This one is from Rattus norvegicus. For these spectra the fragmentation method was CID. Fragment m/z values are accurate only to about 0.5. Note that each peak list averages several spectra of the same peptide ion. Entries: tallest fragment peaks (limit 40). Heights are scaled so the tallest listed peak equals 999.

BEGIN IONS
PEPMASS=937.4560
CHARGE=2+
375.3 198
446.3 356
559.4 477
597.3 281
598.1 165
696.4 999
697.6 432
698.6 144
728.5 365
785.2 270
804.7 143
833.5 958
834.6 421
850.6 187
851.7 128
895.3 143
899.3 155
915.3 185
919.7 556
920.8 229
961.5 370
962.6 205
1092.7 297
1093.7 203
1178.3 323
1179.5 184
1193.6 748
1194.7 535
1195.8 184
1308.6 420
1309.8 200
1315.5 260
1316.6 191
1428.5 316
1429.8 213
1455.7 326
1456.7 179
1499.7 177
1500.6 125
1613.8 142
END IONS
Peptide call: SSMLFDTMQHHLALSR
Estimated confidence: 0.99
Close rivals: -
Calculated mass: 1872.8975 Da | Explained intensity: 76% | Bond coverage: 11 of 15 | Source protein: Microtubule-associated protein 1B (Map1b, P15205) | Residues: 1827-1842 | Organism: Rattus norvegicus | Order taken from the database: S1-M3, L14-R16
Peak identities: y3 = 375.3, y4 = 446.3, y5 = 559.4, y10²⁺ = 597.3, y6 = 696.4, y6 13C = 697.6, y12²⁺ = 728.5, y13²⁺ = 785.2, y7 = 833.5, y7 13C = 834.6, y14²⁺ or b15²⁺ = 850.6, b8-H2O = 895.3, y8 = 961.5, y8 13C = 962.6, y9 = 1092.7, y9 13C = 1093.7, y10 = 1193.6, y10 13C = 1194.7, y11 = 1308.6, b11 = 1315.5, b11 13C = 1316.6, b12 = 1428.5, y12 = 1455.7, y12 13C = 1456.7, b13 = 1499.7, b13 13C = 1500.6